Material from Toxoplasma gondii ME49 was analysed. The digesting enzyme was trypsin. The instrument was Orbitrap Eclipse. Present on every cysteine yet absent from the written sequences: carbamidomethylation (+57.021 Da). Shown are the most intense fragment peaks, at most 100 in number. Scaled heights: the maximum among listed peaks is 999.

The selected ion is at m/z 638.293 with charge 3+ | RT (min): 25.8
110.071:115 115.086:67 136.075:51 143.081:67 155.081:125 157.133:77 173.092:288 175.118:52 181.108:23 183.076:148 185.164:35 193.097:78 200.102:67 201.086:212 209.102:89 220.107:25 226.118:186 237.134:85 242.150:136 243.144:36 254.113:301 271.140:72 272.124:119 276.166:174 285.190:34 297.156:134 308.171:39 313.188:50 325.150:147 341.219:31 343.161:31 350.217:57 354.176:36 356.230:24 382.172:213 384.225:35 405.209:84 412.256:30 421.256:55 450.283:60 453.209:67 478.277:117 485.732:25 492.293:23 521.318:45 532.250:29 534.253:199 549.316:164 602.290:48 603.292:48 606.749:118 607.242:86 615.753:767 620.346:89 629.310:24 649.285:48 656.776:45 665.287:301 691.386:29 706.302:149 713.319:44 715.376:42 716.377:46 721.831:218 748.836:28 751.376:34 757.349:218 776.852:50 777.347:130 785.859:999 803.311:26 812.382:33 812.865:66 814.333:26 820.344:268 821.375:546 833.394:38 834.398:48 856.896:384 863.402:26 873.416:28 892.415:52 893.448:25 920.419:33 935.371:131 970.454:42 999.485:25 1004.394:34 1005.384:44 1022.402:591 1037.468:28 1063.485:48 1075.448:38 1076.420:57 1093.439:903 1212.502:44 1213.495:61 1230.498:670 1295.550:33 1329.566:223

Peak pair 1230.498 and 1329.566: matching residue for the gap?
The peaks are 99.068 apart, matching valine (V) with residue mass 99.068.

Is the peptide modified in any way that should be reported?
No, there is none to report.

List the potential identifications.
* EAAAGAIVHASDNGDEETR (confident)

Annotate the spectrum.
Imm-H (110.071); internal AA-CO (115.086); internal AA (143.081); a_2 (173.092); y_1 (175.118); internal HA-CO (181.108); b_2-H2O (183.076); internal AAG (200.102); b_2 (201.086); internal HA (209.102); internal VH (237.134); internal GAI (242.150); b_3-H2O (254.113); internal AAAG (271.140); b_3 (272.124); y_2 (276.166); internal VHA (308.171); internal AGAI (313.188); b_4-H2O (325.150); internal GAIV (341.219); b_4 (343.161); internal IVH (350.217); b_5-H2O (382.172); y_3 (405.209); internal AIVH (421.256); b_6-H2O (453.209); y_4 (534.253); y_11-H2O++ (606.749); y_11-NH3++ (607.242); y_11++ (615.753); y_5 (649.285); y_12-NH3++ (656.776); y_12++ (665.287); y_6 (706.302); y_13-NH3++ (713.319); y_13++ (721.831); y_14-NH3++ (748.836); y_14++ (757.349); y_15-H2O++ (776.852); y_15-NH3++ (777.347); y_15++ (785.859); y_7-NH3 (803.311); y_16-NH3++ (812.865); y_7 (820.344); y_16++ (821.375); y_17++ (856.896); y_18++ (892.415); y_8 (935.371); y_9-H2O (1004.394); y_9-NH3 (1005.384); y_9 (1022.402); y_10-NH3 (1076.420); y_10 (1093.439); y_11 (1230.498); y_12 (1329.566)